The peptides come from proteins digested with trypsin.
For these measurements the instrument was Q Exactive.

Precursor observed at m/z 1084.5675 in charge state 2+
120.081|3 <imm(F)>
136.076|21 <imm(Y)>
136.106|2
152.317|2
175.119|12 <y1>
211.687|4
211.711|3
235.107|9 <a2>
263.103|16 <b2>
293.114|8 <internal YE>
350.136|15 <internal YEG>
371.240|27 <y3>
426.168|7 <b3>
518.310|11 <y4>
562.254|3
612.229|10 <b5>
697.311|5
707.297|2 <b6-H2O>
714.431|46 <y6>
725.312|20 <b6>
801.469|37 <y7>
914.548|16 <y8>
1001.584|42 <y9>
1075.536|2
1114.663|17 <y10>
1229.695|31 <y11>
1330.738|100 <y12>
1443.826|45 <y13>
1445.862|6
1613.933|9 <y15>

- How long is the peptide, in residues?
  A total of 19 residues.

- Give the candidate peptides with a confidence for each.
  DFYEGLITDLSLSPVFPVR
Chance of being right: 99%
Other candidates: n/a